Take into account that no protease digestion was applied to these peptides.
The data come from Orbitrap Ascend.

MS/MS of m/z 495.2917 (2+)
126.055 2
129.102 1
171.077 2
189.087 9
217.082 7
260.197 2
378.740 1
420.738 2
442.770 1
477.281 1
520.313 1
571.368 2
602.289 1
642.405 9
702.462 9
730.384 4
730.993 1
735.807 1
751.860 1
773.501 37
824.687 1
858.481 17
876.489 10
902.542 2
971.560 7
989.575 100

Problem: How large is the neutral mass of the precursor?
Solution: Neutral mass: 988.569 Da; formula: (m/z − 1.00728) × 2.

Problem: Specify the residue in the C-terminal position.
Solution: Leucine or isoleucine (L/I).

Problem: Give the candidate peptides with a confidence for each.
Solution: SEAGTRKKL (prob. 99%)

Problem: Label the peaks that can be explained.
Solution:
989.58  precursor
773.50  y7
858.48  b8
189.09  a2
702.46  y6
217.08  b2
730.38  b7
902.54  y8
260.20  y2
420.74  b8-H2O^2+
442.77  y8-H2O^2+
602.29  b6
378.74  y7-NH3^2+